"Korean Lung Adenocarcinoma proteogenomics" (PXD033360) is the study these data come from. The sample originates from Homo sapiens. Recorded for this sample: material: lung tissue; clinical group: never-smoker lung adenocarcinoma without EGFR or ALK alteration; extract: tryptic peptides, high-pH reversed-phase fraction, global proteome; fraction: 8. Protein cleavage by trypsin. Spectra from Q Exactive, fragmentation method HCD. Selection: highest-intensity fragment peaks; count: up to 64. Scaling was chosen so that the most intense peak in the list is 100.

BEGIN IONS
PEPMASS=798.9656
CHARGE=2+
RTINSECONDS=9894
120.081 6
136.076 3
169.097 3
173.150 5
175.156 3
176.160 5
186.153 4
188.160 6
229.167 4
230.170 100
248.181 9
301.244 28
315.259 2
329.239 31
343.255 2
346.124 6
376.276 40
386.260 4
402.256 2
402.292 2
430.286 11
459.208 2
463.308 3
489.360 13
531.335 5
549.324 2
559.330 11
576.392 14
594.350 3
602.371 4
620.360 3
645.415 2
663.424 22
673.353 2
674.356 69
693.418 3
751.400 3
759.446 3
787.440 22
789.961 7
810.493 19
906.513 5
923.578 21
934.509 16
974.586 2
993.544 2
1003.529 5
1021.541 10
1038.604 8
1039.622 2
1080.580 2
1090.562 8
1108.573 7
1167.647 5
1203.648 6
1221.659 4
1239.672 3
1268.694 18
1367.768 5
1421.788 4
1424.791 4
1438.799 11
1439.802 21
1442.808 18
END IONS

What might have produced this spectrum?
[TMT6plex]-VTEDLFSSLK[TMT6plex]
Confidence: secure

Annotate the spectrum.
230.170 → cleaved tag
674.356 → b4
376.276 → y1
329.239 → b1
301.244 → a1
663.424 → y4
787.440 → b5
923.578 → y6
810.493 → y5
1268.694 → y9
934.509 → b6
576.392 → y3
489.360 → y2
559.330 → b3
430.286 → b2
1021.541 → b7
1038.604 → y7
1090.562 → b8-H2O
789.961 → precursor-H2O 2+
1108.573 → b8
120.081 → F immonium
346.124 → internal-TED
1203.648 → b9-H2O
1167.647 → y8
1003.529 → b7-H2O
906.513 → a6
531.335 → a3
1221.659 → b9
759.446 → a5
993.544 → a7
459.208 → internal-TEDL
645.415 → y4-H2O
402.292 → a2
1080.580 → a8

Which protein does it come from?
Nck-associated protein 1-like (NCKAP1L, P55160), residues 304 to 313.

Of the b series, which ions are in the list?
b1, b2, b3, b4, b5, b6, b7, b8 and b9.

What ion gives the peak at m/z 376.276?
That's y1 at m/z 376.276, in other words the last residue (K), charge 1+.

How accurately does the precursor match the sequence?
Since the calculated m/z is 798.9661, the error works out to -0.6 ppm.